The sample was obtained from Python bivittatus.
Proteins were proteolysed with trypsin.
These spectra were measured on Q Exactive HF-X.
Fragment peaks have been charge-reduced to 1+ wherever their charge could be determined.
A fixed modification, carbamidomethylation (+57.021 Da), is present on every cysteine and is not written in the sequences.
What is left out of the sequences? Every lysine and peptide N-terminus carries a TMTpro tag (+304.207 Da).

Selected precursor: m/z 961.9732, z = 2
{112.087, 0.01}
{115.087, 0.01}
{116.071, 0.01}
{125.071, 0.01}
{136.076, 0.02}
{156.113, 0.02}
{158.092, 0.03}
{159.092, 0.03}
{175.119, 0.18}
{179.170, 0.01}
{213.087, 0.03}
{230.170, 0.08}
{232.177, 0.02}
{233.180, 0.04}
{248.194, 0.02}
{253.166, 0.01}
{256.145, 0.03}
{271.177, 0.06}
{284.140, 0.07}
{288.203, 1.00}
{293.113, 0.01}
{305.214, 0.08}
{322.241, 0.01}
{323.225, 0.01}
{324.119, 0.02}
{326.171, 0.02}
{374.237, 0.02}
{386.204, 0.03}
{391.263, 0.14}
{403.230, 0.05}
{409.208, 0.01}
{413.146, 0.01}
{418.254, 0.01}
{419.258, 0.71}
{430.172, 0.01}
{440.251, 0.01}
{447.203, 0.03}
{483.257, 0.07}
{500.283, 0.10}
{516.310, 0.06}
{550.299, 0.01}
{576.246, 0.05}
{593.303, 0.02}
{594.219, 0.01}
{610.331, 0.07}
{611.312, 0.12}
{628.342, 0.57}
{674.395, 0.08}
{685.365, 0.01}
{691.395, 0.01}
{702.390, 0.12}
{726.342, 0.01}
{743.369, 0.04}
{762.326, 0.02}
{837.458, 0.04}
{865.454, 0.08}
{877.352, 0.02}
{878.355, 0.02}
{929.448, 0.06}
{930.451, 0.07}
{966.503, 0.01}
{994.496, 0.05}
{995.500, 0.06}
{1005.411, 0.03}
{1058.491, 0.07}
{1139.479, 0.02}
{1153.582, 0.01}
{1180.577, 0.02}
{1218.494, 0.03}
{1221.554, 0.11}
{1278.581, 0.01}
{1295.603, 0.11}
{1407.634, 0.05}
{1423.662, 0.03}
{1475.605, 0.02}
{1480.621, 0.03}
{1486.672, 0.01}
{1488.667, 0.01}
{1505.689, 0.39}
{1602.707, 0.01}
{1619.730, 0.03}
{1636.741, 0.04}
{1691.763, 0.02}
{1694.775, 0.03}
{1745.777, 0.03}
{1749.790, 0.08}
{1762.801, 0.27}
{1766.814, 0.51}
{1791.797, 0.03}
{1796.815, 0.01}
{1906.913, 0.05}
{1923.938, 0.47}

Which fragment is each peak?
112.09 (imm(R-NH3)), 136.08 (imm(Y)), 158.09 (y1-NH3), 159.09 (imm(W)), 175.12 (y1), 213.09 (PD internal), 256.15 (PW-CO internal), 271.18 (y2-NH3), 284.14 (PW internal), 288.20 (y2), 293.11 (YE internal), 305.21 (tag ion), 326.17 (PDL internal), 386.20 (y3-NH3), 391.26 (a1), 403.23 (y3), 419.26 (b1), 430.17 (WDQ internal), 447.20 (PWY internal), 483.26 (y4-NH3), 500.28 (y4), 516.31 (b2), 576.25 (PWYE internal), 594.22 (YEWD internal), 610.33 (y5-H2O), 611.31 (y5-NH3), 628.34 (y5), 674.40 (a3), 685.37 (b3-NH3), 702.39 (b3), 726.34 (y6-NH3), 743.37 (y6), 762.33 (PWYEW internal), 837.46 (a4), 865.45 (b4), 877.35 (PWYEWD internal), 929.45 (y7), 966.50 (a5), 994.50 (b5), 1058.49 (y8), 1180.58 (b6), 1221.55 (y9), 1278.58 (b7-NH3), 1295.60 (b7), 1407.63 (y10), 1423.66 (b8), 1486.67 (y11-H2O)

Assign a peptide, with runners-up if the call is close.
NPWYEWDQPDLR
Assignment confidence: very strong, 99%

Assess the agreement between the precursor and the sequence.
Using the theoretical m/z of 961.9715, one obtains an error of +1.8 ppm.

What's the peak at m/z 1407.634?
At m/z 1407.634: y10, corresponding to the last 10 residues (WYEWDQPDLR), charge 1+.